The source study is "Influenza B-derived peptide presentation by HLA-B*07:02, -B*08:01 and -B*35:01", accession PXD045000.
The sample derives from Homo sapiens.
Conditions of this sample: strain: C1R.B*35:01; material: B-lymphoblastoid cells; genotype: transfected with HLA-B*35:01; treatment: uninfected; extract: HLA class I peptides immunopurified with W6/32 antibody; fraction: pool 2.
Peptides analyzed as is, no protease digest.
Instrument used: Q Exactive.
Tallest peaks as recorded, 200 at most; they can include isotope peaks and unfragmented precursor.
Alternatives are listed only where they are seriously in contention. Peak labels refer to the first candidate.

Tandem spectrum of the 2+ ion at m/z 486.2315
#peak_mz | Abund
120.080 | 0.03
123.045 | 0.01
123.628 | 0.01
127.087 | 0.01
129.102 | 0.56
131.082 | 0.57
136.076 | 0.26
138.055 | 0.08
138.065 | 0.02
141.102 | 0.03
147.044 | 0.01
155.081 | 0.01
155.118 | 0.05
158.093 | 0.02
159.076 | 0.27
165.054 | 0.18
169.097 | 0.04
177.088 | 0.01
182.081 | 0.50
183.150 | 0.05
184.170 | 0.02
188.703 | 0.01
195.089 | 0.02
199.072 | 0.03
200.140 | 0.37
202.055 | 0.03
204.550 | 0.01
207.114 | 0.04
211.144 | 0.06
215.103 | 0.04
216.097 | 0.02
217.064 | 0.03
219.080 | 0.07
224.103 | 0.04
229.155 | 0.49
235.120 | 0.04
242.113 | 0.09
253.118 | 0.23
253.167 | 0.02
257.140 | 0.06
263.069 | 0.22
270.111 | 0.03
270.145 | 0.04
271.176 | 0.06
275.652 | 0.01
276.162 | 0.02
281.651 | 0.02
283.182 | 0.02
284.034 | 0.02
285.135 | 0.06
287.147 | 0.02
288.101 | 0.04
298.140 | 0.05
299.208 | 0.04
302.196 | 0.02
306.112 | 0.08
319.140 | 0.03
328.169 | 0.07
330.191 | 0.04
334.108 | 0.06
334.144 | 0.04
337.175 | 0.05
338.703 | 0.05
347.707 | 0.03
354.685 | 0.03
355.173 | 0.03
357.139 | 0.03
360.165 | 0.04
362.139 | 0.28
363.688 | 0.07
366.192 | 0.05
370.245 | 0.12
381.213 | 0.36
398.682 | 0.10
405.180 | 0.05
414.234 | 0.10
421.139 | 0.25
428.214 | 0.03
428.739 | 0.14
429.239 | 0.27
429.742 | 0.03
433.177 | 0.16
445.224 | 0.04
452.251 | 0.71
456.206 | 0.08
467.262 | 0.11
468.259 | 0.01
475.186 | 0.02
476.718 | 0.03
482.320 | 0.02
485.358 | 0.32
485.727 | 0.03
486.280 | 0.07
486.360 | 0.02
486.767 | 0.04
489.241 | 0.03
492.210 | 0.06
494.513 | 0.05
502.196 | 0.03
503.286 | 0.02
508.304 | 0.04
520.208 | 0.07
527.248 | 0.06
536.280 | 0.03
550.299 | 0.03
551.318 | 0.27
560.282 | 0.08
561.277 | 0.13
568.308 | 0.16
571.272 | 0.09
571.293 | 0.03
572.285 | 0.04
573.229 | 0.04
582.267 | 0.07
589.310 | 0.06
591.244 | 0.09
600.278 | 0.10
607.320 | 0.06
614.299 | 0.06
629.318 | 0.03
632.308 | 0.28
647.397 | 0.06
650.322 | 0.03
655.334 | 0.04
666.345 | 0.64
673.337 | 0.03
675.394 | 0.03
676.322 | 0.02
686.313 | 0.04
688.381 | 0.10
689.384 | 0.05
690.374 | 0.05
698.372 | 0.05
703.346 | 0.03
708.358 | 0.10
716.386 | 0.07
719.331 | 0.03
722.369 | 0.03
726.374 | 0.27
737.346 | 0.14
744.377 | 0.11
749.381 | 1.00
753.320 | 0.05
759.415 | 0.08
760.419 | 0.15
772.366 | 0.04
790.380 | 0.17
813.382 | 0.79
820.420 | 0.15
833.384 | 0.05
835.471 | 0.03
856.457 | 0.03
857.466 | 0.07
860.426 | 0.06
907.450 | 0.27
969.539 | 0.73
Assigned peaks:
182.081 y1
253.118 y2
381.213 y3
452.251 y4
551.318 y5
276.162 y5²⁺
666.345 y6
813.382 y7
159.076 b2
306.112 b3
421.139 b4
520.208 b5
591.244 b6
790.380 b8
749.381 y7-CH4SO
398.682 y7-NH3²⁺
820.420 y8-CH4SO
242.113 b3-CH4SO
288.101 b3-H2O
357.139 b4-CH4SO
456.206 b5-CH4SO
502.196 b5-H2O
527.248 b6-CH4SO
573.229 b6-H2O
726.374 b8-CH4SO
772.366 b8-H2O
131.082 a2
492.210 a5
271.176 internal-AKA
299.208 internal-VAK
334.108 internal-AM[Oxidation]D
362.139 internal-M[Oxidation]DV
370.245 internal-VAKA
414.234 internal-DVAK
433.177 internal-AM[Oxidation]DV
136.076 immonium Y
Proposed peptide: SAM[Oxidation]DVAKAY
P(correct): 99%
Other candidates: -
Modified residues: oxidation on M3
Elemental formula: C41H66N10O15S
Theoretical neutral mass: 970.4430 Da
Precursor error: +5.6 ppm
Explained intensity: 48%
Cleavages seen: 7 of 8
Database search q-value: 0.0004
Organism: Homo sapiens
Neutral mass: 970.448 Da
Order taken from the database: S1-A2